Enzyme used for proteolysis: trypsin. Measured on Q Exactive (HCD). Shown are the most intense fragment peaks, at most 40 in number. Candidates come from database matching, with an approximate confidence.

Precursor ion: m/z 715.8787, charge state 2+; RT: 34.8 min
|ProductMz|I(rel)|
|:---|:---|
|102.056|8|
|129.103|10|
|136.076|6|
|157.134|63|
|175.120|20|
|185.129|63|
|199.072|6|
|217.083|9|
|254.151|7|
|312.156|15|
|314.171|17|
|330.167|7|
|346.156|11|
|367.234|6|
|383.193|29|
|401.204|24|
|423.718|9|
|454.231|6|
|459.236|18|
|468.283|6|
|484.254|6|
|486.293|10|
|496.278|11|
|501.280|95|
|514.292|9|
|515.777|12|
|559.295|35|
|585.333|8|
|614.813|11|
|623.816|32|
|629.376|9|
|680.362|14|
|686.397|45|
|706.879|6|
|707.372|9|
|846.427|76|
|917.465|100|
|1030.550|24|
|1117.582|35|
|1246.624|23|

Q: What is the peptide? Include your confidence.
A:
#1 ALQ(deam)SLAC(cam)GKPTQR (high)

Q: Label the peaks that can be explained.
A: y1+ at 175.120 | y4+ at 501.280 | y5+ at 629.376 | y6+ at 686.397 | y7+ at 846.427 | y7++ at 423.718 | y8+ at 917.465 | y8++ at 459.236 | y9+ at 1030.550 | y9++ at 515.777 | y10+ at 1117.582 | y10++ at 559.295 | y11+ at 1246.624 | y11++ at 623.816 | y12++ at 680.362 | b2+ at 185.129 | b3+ at 314.171 | b4+ at 401.204 | b5+ at 514.292 | y4-NH3+ at 484.254 | y11-H2O++ at 614.813 | b4-H2O+ at 383.193 | b5-H2O+ at 496.278 | a2+ at 157.134 | a5+ at 486.293 | internal Q(deam)S-H2O at 199.072 | internal Q(deam)S at 217.083 | internal LQ(deam)S-H2O at 312.156 | internal LQ(deam)S at 330.167 | internal C(cam)GK at 346.156

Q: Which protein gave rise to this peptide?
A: Cullin-3 (CUL3, Q13618, Homo sapiens), residues 630 to 642 (not unique: other genes encoding it, 2).

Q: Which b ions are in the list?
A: b2, b3, b4 and b5.

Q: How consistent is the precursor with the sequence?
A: Using the theoretical m/z of 715.8747, one obtains an error of +5.7 ppm.